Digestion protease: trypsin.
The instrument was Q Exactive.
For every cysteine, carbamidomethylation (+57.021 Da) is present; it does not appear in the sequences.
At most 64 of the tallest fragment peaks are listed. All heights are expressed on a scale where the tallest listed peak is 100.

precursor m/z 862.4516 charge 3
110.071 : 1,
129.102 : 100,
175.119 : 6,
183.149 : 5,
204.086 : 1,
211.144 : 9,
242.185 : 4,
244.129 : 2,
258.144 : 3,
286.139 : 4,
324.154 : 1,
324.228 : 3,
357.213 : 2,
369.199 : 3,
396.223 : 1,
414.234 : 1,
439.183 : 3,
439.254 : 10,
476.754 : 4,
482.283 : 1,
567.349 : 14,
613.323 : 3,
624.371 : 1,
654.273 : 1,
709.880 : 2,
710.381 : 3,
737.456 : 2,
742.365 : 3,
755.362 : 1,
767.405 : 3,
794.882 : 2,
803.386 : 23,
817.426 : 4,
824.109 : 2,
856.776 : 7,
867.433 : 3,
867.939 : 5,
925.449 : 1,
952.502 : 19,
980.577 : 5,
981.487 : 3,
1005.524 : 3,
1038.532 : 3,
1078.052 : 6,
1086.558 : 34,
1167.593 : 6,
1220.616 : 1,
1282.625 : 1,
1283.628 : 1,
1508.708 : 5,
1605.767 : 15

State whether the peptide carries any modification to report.
No reportable modification.

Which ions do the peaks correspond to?
y1 +R (175.119); y3 +GH (369.199); y4 +L (482.283); y5 +M (613.323); y6 +E (742.365); y8 +PL (952.502); y8^2 (476.754); y10 +SQ (1167.593); y11 +D (1282.625); y13 +PE (1508.708); y14 +P (1605.767); y14^2 (803.386); y15^2 +K (867.433); y17^2 +ID (981.487); y19^2 +PI (1086.558); y20^3 +K (767.405); y22^3 +GL (824.109); b3 +DGL (286.139); b4 +K (414.234); b6 +PI (624.371); b7 +I (737.456); b9 +DK (980.577); b13^2 (709.880); b15^2 +SQ (817.426); y19-NH3^2 (1078.052); b4-H2O (396.223); a3 (258.144); parent-NH3^3 (856.776); int. PI-CO (183.149); int. PI (211.144); int. LK (242.185); int. DK (244.129); int. PPE (324.154); int. PII (324.228); int. IDK (357.213); int. PPED (439.183); int. PIID (439.254); int. PIIDK (567.349); int. PPEDSQ (654.273); immonium H (110.071); b13^2 iso1 (710.381); y15^2 iso1 (867.939); y11 iso1 (1283.628)

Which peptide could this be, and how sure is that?
DGLKPIIDKPPEDSQPLEMLGHR, firm, 99%